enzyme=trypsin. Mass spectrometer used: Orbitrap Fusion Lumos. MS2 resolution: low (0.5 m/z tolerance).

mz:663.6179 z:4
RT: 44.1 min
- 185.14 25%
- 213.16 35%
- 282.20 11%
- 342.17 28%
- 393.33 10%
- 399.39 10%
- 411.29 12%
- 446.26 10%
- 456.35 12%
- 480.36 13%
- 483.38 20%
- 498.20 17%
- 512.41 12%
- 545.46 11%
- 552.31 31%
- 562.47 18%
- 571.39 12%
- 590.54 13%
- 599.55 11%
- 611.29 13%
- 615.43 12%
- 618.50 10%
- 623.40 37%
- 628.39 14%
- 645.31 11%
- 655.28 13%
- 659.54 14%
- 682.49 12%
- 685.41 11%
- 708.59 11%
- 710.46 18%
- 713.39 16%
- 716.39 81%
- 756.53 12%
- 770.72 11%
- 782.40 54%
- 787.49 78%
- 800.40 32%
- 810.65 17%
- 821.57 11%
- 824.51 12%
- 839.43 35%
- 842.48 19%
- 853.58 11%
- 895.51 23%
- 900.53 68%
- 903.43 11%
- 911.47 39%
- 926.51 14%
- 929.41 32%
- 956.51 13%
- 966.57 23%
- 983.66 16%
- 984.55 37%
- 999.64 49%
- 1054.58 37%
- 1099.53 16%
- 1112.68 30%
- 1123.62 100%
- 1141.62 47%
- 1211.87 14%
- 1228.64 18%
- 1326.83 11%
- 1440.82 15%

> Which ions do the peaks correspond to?
446.26: y4, 545.46: y5, 716.39: y7, 787.49: y8, 900.53: y9, 999.64: y10, 1112.68: y11, 1326.83: y13, 213.16: b2, 342.17: b3, 552.31: b5, 623.40: b6, 710.46: b7, 839.43: b8, 926.51: b9, 983.66: b10, 1054.58: b11, 1141.62: b12, 1440.82: b15, 770.72: b16 2+, 185.14: a2, 411.29: a4, 1211.87: y12 or y25-NH3 2+

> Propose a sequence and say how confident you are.
VLEPIASESGASIADVIVLAGNVGIEK, 99%